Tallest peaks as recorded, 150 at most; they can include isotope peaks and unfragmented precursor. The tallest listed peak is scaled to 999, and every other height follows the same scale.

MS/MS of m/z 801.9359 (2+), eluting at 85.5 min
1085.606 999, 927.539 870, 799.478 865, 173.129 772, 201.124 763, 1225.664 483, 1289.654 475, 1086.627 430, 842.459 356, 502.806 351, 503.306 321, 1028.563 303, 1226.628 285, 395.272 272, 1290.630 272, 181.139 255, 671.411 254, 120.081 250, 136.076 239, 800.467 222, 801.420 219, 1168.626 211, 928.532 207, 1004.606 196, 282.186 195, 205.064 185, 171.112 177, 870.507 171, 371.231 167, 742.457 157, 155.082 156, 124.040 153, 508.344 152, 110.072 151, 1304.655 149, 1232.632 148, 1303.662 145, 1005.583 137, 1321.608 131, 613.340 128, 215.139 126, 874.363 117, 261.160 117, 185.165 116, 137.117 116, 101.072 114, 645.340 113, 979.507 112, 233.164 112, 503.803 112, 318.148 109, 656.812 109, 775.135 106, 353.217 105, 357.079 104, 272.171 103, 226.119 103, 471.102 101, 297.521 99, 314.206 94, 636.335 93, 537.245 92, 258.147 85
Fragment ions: 181.139: y1 | 282.186: y2 | 395.272: y3 | 671.411: y5 | 742.457: y6 | 799.478: y7 | 870.507: y8 | 927.539: y9 | 1028.563: y10 | 1085.606: y11 | 1232.632: y12 | 1289.654: y13 | 645.340: y13(2+) | 201.124: b2 | 314.206: b3 | 371.231: b4 | 1225.664: y13-CH4SO | 613.340: y13-CH4SO(2+) | 636.335: y13-H2O(2+) | 353.217: b4-H2O | 1303.662: b14-H2O | 173.129: a2 | 171.112: int IG | 205.064: int GM[Oxidation] | 215.139: int LT | 318.148: int IGM[Oxidation] | 136.076: immonium Y | 1304.655: b14-H2O M+1
Best candidate: SIIGM[Oxidation]GTGAGAYILTR[Label:13C(6)], 99%
Mods: oxidation on M5 and a heavy SILAC label on R16
Elemental formula: C63[13C]6H117N19O22S
Share of listed intensity explained: 59%
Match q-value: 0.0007
Source protein: Protein NDRG1 (NDRG1, Q92597)
Position in protein: 133-148
Species: Homo sapiens

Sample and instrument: The sample was obtained from Homo sapiens. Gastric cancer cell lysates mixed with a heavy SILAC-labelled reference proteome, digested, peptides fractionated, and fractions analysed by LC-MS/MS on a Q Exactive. The sample: strain: SNU-1; material: cells; health: stomach cancer; fraction: fraction 7. The digest was prepared with trypsin. Instrument used: Q Exactive. Fragmentation used: HCD.